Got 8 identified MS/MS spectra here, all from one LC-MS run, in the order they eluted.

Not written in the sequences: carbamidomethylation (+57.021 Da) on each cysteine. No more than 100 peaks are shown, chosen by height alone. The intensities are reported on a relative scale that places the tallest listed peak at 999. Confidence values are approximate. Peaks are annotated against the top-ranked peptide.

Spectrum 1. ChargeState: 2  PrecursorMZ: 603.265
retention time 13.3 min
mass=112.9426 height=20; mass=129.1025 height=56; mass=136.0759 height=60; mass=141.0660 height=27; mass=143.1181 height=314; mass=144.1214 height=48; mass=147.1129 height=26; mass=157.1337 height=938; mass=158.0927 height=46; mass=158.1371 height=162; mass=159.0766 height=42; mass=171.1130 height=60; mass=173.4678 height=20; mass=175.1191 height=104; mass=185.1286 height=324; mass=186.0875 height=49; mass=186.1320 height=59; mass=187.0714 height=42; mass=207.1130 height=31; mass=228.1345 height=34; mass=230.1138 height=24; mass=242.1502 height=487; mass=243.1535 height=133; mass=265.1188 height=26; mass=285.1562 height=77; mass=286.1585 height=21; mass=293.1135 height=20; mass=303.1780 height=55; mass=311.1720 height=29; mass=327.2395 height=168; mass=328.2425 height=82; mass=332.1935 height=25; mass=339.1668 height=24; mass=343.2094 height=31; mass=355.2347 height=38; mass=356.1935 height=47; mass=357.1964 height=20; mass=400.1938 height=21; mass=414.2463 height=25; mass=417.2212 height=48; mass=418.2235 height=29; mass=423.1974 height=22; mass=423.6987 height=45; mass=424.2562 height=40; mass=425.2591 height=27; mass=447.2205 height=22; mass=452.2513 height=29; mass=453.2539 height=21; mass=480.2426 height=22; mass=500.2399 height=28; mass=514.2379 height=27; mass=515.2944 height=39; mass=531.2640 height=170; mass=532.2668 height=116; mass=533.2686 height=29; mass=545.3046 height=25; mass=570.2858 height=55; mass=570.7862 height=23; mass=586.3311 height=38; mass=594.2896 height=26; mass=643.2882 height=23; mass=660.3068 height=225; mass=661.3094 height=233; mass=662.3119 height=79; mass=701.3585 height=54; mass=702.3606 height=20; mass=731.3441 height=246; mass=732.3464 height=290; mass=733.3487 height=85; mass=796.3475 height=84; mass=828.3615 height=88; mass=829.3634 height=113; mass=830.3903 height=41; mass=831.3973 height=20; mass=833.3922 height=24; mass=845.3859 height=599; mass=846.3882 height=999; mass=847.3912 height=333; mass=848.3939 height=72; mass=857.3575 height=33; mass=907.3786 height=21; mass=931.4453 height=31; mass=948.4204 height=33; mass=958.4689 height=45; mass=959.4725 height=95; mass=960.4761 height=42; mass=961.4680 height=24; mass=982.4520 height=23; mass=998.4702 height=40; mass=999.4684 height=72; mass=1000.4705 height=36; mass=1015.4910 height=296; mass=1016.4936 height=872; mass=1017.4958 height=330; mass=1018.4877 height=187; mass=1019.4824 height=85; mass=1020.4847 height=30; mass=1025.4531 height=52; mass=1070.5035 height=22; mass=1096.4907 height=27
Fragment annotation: y1 +R = 175.1191; y5 = 545.3046; y7 +CQ = 833.3922; y8 +D = 948.4204; b2 +DA = 187.0714; y1-NH3 = 158.0927; a2 = 159.0766; a3 = 230.1138
Match: DAADCQADIAR
Confidence in the match: 90%

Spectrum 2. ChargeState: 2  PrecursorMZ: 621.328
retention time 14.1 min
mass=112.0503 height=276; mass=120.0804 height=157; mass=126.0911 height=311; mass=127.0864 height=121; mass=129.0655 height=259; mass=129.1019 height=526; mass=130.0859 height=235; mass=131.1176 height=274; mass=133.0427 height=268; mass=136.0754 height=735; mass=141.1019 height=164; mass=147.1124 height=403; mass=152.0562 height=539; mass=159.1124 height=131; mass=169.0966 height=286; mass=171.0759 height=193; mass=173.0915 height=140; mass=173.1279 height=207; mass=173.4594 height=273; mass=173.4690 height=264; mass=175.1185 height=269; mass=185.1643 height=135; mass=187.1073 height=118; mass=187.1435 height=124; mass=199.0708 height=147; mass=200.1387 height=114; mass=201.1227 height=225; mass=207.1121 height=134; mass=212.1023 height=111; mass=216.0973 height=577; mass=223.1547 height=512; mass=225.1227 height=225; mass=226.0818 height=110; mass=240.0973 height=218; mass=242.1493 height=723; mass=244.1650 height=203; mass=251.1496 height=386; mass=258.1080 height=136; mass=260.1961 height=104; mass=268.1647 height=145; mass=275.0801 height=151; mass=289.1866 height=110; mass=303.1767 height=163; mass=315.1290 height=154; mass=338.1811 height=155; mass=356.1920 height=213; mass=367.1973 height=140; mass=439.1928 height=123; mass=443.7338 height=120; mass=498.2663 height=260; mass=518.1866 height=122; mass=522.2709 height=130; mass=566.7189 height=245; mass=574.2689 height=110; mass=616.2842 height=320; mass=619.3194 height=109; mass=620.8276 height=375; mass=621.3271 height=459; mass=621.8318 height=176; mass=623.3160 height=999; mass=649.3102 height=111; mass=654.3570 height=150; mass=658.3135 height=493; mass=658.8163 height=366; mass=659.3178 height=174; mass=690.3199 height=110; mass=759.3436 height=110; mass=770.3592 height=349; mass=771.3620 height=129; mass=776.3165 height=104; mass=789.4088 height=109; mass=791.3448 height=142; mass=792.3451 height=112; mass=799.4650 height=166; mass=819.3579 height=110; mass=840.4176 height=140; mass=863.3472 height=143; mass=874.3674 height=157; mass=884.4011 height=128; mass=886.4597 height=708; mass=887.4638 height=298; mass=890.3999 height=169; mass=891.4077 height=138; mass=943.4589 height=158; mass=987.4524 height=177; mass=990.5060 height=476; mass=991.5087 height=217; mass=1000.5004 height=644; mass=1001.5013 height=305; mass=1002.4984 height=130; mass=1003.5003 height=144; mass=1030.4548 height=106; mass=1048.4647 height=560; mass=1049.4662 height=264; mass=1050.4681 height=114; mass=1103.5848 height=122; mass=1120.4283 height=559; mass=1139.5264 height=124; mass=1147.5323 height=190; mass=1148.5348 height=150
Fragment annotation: y1 +K = 147.1124; y3 +AA = 289.1866; y8 = 789.4088; y9 +P = 886.4597; y9²⁺ = 443.7338; y10 +N = 1000.5004; b2 +LQ = 242.1493; b3 +N = 356.1920; y1-H2O = 129.1019; y1-NH3 = 130.0859; y2-H2O = 200.1387; y2-NH3 = 201.1227; b2-NH3 = 225.1227; b3-H2O = 338.1811; prec²⁺ = 621.3271; prec²⁺+i = 621.8318; y9+i = 887.4638; y10+i = 1001.5013; y10+2i = 1002.4984; y10+3i = 1003.5003
Match: LQNPTNDAVAAK
Confidence in the match: 99%

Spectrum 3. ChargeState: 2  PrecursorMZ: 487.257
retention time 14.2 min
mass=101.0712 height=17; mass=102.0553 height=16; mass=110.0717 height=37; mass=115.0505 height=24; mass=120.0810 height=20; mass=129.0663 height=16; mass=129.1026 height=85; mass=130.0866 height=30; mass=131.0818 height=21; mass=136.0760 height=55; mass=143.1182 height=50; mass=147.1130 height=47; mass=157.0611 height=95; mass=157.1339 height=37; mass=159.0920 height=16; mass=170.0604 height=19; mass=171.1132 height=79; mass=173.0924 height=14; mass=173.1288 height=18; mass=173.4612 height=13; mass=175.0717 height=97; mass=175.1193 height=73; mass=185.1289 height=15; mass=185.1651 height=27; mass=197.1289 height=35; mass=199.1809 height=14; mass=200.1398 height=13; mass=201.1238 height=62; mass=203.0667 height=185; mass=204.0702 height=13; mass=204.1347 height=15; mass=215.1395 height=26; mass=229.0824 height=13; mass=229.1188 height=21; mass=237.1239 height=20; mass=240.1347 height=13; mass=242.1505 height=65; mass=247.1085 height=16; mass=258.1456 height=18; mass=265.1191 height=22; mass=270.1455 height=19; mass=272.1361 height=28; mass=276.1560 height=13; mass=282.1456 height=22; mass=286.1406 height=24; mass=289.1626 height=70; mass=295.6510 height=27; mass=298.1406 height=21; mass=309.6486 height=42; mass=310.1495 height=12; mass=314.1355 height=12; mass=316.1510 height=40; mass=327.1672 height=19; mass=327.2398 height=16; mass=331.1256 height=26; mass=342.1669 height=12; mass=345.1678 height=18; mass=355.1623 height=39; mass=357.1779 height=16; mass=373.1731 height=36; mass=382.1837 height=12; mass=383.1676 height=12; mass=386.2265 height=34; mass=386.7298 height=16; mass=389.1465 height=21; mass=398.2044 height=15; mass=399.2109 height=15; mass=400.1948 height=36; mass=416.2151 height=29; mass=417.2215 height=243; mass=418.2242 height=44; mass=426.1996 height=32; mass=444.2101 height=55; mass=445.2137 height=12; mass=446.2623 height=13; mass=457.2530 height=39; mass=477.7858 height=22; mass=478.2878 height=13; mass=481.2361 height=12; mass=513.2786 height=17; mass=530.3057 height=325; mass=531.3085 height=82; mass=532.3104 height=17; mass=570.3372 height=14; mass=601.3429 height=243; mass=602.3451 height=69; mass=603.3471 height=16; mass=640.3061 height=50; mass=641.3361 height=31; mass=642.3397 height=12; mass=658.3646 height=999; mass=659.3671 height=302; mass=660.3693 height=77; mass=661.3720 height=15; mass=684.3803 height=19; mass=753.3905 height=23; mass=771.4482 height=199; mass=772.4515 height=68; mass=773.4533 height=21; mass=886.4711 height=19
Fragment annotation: y1 +R = 175.1193; y2 +N = 289.1626; y3 +Q = 417.2215; y4 +L = 530.3057; y5 +A = 601.3429; y6 +G = 658.3646; y7 +L = 771.4482; y7²⁺ = 386.2265; y8 +D = 886.4711; b2 +SD = 203.0667; b3 +L = 316.1510; b4 +G = 373.1731; b5 +A = 444.2101; y2-NH3 = 272.1361; y3-H2O = 399.2109; y3-NH3 = 400.1948; y4-NH3 = 513.2786; y6-NH3 = 641.3361; b3-H2O = 298.1406; b4-H2O = 355.1623; b5-H2O = 426.1996; a2 = 175.0717; a5 = 416.2151; int GA = 129.0663; int LG-CO = 143.1182; int AL-CO = 157.1339; int LG = 171.1132; int AL = 185.1289; int DL-CO = 201.1238; int DL = 229.1188; int LQ = 242.1505; int DLG = 286.1406; int DLGA = 357.1779; Q immonium = 101.0712; b2+i = 204.0702; y7²⁺+i = 386.7298; y3+i = 418.2242; b5+i = 445.2137; y4+i = 531.3085; y4+2i = 532.3104; y5+i = 602.3451; y5+2i = 603.3471; y6-NH3+i = 642.3397; y6+i = 659.3671; y6+2i = 660.3693; y6+3i = 661.3720; y7+i = 772.4515; y7+2i = 773.4533
Match: SDLGALQNR
Confidence in the match: 98%

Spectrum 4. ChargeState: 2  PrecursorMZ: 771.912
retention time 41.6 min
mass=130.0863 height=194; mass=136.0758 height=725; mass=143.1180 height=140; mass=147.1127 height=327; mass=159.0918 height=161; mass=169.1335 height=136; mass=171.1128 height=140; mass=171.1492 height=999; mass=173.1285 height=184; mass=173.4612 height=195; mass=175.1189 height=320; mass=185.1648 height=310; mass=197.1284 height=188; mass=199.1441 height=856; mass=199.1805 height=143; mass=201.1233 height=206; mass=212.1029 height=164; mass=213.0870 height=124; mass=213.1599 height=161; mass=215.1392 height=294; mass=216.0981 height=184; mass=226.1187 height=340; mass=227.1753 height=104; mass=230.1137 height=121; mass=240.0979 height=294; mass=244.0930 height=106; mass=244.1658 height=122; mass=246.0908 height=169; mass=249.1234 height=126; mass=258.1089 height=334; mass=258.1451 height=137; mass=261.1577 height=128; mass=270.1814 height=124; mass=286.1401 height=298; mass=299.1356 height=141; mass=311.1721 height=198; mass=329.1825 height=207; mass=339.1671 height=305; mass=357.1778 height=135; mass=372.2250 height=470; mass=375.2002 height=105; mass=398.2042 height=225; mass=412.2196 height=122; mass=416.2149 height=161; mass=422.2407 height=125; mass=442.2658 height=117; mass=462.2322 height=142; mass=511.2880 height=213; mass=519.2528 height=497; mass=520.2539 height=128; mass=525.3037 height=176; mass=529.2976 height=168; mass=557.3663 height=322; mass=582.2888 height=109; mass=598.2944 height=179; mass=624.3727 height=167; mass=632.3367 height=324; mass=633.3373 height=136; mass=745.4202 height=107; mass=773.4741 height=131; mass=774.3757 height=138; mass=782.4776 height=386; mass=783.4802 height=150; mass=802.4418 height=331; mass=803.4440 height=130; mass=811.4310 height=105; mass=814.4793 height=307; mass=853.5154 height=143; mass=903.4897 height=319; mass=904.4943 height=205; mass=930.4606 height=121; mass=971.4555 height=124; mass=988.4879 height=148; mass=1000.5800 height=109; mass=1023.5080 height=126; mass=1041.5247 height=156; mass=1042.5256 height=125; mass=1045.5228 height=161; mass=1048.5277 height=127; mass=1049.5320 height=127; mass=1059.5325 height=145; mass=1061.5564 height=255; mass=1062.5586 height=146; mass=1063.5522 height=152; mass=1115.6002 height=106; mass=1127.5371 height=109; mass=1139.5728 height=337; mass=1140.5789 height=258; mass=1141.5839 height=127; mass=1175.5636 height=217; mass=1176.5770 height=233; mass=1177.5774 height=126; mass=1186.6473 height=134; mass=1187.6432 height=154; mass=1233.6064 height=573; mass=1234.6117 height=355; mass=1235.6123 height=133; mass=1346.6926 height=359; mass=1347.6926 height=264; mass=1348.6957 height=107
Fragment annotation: y1 +K = 147.1127; y5 = 557.3663; y7 +PQ = 782.4776; y8 +A = 853.5154; y9 +F = 1000.5800; y10 +D = 1115.6002; y11 +A = 1186.6473; b2 +EQ = 258.1089; b3 +V = 357.1778; y1-NH3 = 130.0863; b2-H2O = 240.0979; b3-H2O = 339.1671; a2 = 230.1137; a3 = 329.1825; y7+i = 783.4802; y11+i = 1187.6432
Match: EQVADFAPQPVITK
Confidence in the match: 99%

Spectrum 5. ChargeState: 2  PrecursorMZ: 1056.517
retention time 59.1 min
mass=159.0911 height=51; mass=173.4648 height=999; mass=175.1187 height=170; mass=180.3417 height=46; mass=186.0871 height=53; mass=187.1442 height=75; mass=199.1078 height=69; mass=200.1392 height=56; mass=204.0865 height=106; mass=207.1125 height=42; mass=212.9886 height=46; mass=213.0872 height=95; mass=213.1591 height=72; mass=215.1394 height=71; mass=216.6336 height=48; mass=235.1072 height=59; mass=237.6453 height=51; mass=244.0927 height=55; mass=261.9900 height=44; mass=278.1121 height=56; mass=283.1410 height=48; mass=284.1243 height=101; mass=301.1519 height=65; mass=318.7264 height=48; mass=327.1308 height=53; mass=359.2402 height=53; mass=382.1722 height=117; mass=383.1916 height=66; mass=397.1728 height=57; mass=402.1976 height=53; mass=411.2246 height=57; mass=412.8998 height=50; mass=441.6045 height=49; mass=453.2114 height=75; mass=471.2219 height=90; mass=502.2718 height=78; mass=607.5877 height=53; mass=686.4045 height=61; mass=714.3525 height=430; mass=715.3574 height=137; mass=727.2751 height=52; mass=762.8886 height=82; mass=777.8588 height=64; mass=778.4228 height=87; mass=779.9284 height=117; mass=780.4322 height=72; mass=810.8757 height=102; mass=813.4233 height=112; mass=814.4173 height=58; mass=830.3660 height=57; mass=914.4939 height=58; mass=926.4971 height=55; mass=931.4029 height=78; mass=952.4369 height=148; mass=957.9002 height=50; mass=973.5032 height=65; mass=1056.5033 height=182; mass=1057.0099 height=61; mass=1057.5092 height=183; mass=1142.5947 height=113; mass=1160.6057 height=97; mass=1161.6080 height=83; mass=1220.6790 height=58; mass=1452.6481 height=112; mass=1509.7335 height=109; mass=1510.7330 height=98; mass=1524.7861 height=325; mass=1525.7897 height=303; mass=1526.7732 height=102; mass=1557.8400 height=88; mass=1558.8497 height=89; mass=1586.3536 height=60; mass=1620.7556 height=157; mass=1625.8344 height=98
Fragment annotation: y1 +R = 175.1187; y5 = 502.2718; y7 +PD = 714.3525; y8 +V = 813.4233; y9 +I = 926.4971; y11 +SF = 1160.6057; y14 +GYE = 1509.7335; b2 +TL = 215.1394; b9 = 952.4369; y11-H2O = 1142.5947; y15-H2O = 1620.7556; y15-H2O²⁺ = 810.8757; a2 = 187.1442; int PDN = 327.1308; y7+i = 715.3574; y11+i = 1161.6080; y14+i = 1510.7330
Match: TLATSEGYESFIVPDNVGGR
Confidence in the match: 90%

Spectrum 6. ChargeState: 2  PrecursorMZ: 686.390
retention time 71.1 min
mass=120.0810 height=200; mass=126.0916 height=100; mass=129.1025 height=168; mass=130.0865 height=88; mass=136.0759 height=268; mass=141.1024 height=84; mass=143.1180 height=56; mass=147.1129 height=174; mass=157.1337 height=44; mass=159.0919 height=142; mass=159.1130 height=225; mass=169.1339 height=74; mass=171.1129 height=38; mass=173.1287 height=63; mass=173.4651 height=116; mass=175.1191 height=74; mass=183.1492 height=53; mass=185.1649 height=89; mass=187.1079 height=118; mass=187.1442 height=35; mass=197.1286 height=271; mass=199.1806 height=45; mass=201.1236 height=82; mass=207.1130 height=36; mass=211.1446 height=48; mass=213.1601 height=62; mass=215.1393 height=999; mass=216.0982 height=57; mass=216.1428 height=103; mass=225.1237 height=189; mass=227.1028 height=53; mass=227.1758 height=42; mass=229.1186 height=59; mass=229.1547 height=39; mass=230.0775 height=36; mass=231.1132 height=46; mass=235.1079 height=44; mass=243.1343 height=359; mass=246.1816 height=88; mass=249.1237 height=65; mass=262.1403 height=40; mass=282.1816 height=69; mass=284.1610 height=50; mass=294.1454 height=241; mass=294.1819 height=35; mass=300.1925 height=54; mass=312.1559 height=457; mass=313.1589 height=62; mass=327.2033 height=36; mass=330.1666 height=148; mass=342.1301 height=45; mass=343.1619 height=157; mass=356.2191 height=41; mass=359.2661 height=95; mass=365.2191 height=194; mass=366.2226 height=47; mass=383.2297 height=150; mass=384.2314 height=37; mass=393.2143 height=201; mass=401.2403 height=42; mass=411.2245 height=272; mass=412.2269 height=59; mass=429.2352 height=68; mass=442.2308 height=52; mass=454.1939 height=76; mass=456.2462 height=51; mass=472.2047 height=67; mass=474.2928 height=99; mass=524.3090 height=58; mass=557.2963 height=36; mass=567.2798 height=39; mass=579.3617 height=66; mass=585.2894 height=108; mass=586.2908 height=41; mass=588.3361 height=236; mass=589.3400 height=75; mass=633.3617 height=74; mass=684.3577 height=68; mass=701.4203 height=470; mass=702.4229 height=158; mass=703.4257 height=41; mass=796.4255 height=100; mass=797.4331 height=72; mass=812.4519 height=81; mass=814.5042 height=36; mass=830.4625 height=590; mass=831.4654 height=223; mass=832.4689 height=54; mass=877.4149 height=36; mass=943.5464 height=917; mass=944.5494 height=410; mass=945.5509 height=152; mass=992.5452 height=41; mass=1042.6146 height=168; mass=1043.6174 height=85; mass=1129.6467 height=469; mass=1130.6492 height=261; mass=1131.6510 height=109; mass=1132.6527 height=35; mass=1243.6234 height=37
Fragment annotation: y1 +K = 147.1129; y2 +V = 246.1816; y3 +L = 359.2661; y4 +D = 474.2928; y5 +N = 588.3361; y6 +L = 701.4203; y7 +E = 830.4625; y8 +L = 943.5464; y9 +V = 1042.6146; y10 +S = 1129.6467; b2 +EL = 243.1343; b3 +S = 330.1666; b4 +V = 429.2352; y1-H2O = 129.1025; y1-NH3 = 130.0865; y2-NH3 = 229.1547; y7-H2O = 812.4519; b2-H2O = 225.1237; b3-H2O = 312.1559; b4-H2O = 411.2245; b5-H2O = 524.3090; a2 = 215.1393; a4 = 401.2403; int SV-CO = 159.1130; int LS-CO = 173.1287; int VL-CO = 185.1649; int SV = 187.1079; int LS = 201.1236; int VL = 213.1601; int DL = 229.1186; int ND = 230.0775; int LSV-H2O = 282.1816; int LSV = 300.1925; int LND = 343.1619; int LEL = 356.2191; int NDLV = 442.2308; int LNDL = 456.2462; int ELND = 472.2047; a2+i = 216.1428; b3-H2O+i = 313.1589; b4-H2O+i = 412.2269; y5+i = 589.3400; y6+i = 702.4229; y6+2i = 703.4257; y7+i = 831.4654; y7+2i = 832.4689; y8+i = 944.5494; y8+2i = 945.5509; y9+i = 1043.6174; y10+i = 1130.6492; y10+2i = 1131.6510; y10+3i = 1132.6527
Match: ELSVLELNDLVK
Confidence in the match: 99%

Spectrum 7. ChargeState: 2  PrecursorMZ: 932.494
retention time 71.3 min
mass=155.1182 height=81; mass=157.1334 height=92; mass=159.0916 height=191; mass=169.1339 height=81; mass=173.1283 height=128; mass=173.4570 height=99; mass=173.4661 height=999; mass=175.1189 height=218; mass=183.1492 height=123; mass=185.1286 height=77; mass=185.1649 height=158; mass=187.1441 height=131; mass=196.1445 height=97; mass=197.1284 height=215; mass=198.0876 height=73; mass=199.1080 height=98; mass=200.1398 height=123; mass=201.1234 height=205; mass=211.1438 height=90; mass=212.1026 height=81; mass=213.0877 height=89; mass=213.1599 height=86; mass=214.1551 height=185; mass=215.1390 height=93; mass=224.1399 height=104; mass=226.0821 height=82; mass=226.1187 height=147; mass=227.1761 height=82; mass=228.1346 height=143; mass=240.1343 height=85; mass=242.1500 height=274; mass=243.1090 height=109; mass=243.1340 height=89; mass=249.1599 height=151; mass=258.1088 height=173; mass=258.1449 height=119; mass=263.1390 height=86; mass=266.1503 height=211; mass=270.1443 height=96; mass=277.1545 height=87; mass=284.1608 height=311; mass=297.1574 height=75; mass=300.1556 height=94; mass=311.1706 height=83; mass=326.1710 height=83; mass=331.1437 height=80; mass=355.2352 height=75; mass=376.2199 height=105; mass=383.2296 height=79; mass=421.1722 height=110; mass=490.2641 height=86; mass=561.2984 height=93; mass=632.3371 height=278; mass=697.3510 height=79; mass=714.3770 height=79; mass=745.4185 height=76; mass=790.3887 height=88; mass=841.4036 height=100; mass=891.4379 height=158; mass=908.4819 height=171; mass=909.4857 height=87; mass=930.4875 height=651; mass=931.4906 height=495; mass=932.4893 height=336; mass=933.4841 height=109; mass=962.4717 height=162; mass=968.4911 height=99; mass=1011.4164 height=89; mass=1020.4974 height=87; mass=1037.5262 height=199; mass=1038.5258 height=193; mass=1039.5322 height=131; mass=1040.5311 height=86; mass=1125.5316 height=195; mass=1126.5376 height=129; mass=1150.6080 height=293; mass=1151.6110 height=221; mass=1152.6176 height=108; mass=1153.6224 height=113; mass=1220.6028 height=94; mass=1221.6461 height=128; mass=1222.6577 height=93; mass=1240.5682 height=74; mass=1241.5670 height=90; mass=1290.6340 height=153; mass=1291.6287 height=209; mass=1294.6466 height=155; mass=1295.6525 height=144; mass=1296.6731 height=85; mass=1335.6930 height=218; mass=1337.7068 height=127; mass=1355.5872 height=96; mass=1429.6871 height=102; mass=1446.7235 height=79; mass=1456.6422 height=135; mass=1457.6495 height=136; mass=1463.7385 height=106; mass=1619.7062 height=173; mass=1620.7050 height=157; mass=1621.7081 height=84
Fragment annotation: y3 +TQK = 376.2199; y4 +N = 490.2641; y5 +A = 561.2984; y6 +A = 632.3371; y7 +I = 745.4185; y8 +Y = 908.4819; y9 +E = 1037.5262; y10 +I = 1150.6080; y11 +A = 1221.6461; y12 +N = 1335.6930; y13 +Q = 1463.7385; b2 +IS = 201.1234; b7 = 714.3770; y2-NH3 = 258.1449; y9-NH3 = 1020.4974; y13-NH3 = 1446.7235; b3-H2O = 284.1608; b4-H2O = 383.2296; b7-NH3 = 697.3510; a2 = 173.1283; prec²⁺ = 932.4893; y8+i = 909.4857; y9+i = 1038.5258; y9+2i = 1039.5322; y9+3i = 1040.5311; y10+i = 1151.6110; y10+2i = 1152.6176; y10+3i = 1153.6224; y11+i = 1222.6577
Match: ISTVQNAIEYIAANTQK
Confidence in the match: 99%

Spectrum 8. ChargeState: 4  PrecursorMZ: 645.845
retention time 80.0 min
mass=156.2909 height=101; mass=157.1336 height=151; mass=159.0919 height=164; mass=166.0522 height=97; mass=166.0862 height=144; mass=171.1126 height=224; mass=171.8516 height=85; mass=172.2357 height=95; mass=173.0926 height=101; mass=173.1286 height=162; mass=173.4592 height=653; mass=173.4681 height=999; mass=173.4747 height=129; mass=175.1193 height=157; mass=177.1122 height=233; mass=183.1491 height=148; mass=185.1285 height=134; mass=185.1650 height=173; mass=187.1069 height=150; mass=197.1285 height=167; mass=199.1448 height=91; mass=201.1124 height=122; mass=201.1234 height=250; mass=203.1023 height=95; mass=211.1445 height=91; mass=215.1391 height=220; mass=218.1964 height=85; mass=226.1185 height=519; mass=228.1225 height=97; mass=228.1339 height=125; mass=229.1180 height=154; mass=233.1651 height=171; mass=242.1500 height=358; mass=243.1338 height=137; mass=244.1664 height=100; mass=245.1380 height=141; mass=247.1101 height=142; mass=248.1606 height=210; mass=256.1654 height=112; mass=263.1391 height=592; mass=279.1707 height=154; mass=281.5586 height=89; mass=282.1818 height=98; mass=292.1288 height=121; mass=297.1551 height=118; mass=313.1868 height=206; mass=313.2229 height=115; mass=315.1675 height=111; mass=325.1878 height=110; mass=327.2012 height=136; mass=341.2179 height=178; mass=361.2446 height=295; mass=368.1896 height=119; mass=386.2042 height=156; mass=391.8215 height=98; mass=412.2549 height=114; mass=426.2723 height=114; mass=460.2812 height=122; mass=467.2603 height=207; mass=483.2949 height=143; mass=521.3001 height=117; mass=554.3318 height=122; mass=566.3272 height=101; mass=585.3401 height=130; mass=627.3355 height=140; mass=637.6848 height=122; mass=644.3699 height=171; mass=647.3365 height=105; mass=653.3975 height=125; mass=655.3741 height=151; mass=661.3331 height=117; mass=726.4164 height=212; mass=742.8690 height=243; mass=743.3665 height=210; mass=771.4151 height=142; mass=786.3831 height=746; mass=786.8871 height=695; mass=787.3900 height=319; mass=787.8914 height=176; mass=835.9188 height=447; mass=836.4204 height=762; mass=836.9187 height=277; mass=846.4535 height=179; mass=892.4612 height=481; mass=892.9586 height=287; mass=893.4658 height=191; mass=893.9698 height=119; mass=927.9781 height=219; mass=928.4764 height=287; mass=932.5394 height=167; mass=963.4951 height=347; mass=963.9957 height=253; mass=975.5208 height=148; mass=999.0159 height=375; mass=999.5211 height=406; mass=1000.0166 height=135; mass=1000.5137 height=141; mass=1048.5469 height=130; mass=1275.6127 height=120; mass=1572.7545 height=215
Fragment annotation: y2 +TK = 248.1606; y3 +L = 361.2446; y8 = 932.5394; y11²⁺ +EEM = 661.3331; y12²⁺ +Y = 742.8690; y13²⁺ +S = 786.3831; y14²⁺ +V = 835.9188; y15²⁺ +L = 892.4612; y16²⁺ +A = 927.9781; y17²⁺ +A = 963.4951; y18²⁺ +A = 999.0159; y19²⁺ +V = 1048.5469; b4 = 315.1675; b5 +A = 386.2042; b8 +VVA = 655.3741; b9 +A = 726.4164; b3-H2O = 226.1185; b4-H2O = 297.1551; b5-H2O = 368.1896; b6-H2O = 467.2603; b7-H2O = 566.3272; int VAA = 242.1500; int AAL = 256.1654; int VAAA = 313.1868; int AAAL = 327.2012; int VAAV = 341.2179; y12²⁺+i = 743.3665; y13²⁺+i = 786.8871; y13²⁺+2i = 787.3900; y13²⁺+3i = 787.8914; y14²⁺+i = 836.4204; y14²⁺+2i = 836.9187; y15²⁺+i = 892.9586; y15²⁺+2i = 893.4658; y15²⁺+3i = 893.9698; y16²⁺+i = 928.4764; y17²⁺+i = 963.9957; y18²⁺+i = 999.5211; y18²⁺+2i = 1000.0166; y18²⁺+3i = 1000.5137
Match: GSVAAVVAAALVSYEEMDKNTILTK
Confidence in the match: 99%

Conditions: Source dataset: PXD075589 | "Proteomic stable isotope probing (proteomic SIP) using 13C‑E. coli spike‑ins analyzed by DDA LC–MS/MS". Sample conditions: organism: mouse gut microbiome with Escherichia coli spike-in; material: feces peptides spiked with E. coli peptides; treatment: 13C-labeled E. coli peptide spike-in; dose: 2 atom% 13C. Enzymatic digestion was performed using trypsin. The peptide ions were fragmented by HCD; the mass spectrometer was Orbitrap Fusion.